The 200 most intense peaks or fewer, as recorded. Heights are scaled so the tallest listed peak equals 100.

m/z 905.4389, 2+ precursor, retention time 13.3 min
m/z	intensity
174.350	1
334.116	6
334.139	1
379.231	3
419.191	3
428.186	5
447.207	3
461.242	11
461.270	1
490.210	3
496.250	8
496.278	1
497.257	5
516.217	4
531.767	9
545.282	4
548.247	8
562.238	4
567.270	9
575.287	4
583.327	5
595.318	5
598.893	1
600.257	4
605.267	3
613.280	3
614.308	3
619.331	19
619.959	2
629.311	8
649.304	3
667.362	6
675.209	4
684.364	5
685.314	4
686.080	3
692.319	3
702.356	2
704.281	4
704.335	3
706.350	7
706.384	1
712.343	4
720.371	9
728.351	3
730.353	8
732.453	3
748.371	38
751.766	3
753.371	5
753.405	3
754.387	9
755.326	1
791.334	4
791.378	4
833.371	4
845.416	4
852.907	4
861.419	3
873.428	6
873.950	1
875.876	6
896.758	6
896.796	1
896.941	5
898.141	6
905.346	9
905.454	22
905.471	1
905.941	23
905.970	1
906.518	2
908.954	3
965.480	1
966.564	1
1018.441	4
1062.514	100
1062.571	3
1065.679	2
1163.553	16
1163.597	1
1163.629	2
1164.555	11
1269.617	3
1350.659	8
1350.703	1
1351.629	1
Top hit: VTIM[+15.9949]WTPPDSAVTGYR
How sure: probable, 90%
Molecular formula: C81H124N20O25S
Calculated mass: 1808.8767 Da
Precursor error: -7.4 ppm
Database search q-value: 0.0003
Precursor neutral mass: 1808.863 Da
Order not shown by the fragments: V1-M4, P8-A11, T13-R16
Explained peaks:
- 496.250: y4
- 595.318: y5 +V
- 965.480: y9
- 1062.514: y10 +P
- 531.767: y10^2
- 1163.553: y11 +T
- 461.242: b4
- 748.371: b6 +WT
- 845.416: b7 +P
- 629.311: b5-18
- 730.353: b6-18
- 720.371: a6
- 896.941: p-17^2
- 447.207: int IM[+15.9949]W
- 497.257: y4 M+1
- 1164.555: y11 M+1

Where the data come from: Proteins were subjected to digestion with trypsin.